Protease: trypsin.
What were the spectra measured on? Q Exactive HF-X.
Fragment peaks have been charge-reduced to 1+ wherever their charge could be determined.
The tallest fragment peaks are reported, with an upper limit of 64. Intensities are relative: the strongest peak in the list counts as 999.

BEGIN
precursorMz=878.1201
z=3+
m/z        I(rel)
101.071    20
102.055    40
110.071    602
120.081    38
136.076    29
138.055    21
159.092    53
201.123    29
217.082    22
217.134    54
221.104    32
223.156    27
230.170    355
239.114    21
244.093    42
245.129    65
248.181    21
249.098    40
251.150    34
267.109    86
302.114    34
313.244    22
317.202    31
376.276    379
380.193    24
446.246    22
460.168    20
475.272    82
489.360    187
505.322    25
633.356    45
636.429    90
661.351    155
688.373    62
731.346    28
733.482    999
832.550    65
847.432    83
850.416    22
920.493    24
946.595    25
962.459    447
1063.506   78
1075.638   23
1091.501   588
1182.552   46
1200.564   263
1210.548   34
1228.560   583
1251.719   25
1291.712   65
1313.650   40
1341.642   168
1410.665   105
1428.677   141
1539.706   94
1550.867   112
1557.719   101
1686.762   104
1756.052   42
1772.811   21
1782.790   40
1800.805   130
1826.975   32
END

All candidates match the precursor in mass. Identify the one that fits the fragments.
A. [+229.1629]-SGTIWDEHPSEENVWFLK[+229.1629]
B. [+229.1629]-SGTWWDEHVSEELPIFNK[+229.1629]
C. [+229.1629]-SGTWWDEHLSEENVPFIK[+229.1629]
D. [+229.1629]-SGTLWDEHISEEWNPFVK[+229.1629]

[+229.1629]-SGTWWDEHLSEENVPFIK[+229.1629] (C). Number of matched b and y ions: 5 for A, 8 for B, 20 for C and 3 for D.

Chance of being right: 99%
Fragment assignments:
733.482	y4
110.071	Imm-H
1091.501	b7
1228.560	b8
962.459	b6
376.276	y1
230.170	intact tag
1200.564	a8
489.360	y2
1341.642	b9
661.351	b4
1428.677	b10
1800.805	b13
1410.665	b10-H2O
1686.762	b12
1557.719	b11
1539.706	b11-H2O
636.429	y3
267.109	internal-EH
847.432	b5
475.272	b3
1063.506	a7
832.550	y5
1291.712	y9
245.129	internal-PF
217.134	internal-PF-CO
159.092	Imm-W
633.356	a4
244.093	internal-EN
1782.790	b13-H2O
102.055	Imm-E
249.098	internal-EH-H2O
1313.650	a9
120.081	Imm-F
1210.548	b8-H2O
251.150	internal-HL
302.114	internal-WD
317.202	b1
201.123	internal-LS
223.156	internal-HL-CO
946.595	y6
380.193	internal-EHL
1075.638	y7
217.082	internal-SE
239.114	internal-EH-CO
1772.811	a13
460.168	internal-SEEN